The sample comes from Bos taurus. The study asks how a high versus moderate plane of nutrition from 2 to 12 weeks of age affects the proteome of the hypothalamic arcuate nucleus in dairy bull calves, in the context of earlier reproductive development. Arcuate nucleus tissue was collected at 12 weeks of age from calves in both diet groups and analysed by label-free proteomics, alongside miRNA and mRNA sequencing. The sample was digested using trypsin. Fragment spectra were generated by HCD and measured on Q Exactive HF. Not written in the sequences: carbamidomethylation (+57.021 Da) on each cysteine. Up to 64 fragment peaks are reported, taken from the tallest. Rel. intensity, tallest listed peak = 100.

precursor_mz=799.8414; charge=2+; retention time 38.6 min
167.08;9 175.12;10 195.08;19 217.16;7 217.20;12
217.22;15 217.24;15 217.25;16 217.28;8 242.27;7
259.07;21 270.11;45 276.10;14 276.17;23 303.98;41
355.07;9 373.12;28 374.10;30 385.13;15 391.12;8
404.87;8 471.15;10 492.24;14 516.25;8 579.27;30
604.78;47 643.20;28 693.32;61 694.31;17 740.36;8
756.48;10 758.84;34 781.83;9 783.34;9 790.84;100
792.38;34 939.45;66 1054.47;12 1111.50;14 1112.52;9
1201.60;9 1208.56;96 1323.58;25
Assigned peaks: 175.12 -> y1; 259.07 -> b2-NH3; 270.11 -> internal DPG; 276.10 -> b2; 276.17 -> y2; 373.12 -> b3-H2O; 374.10 -> b3-NH3; 385.13 -> internal DPGD; 391.12 -> b3; 471.15 -> b4-NH3; 492.24 -> y4; 516.25 -> internal PGDFV; 579.27 -> y5; 604.78 -> y11++; 643.20 -> b6-NH3; 693.32 -> y6; 790.84 -> parent-H2O++; 792.38 -> y7; 939.45 -> y8; 1054.47 -> y9; 1111.50 -> y10; 1208.56 -> y11; 1323.58 -> y12
Best candidate: QM[+15.9949]DPGDFVNSSETR, 0.99
Molecular formula: C64H99N19O27S
Precursor mass error: +0.2 ppm
Explained intensity: 73%
Backbone bonds with an ion: 11 of 13
Protein: CLIP-associating protein 1 (CLASP2, A0AAA9SFG5)
Taxon: Bos taurus
Precursor neutral mass: 1597.668 Da
Stretches of unproven order: Q1-M2, S11-E12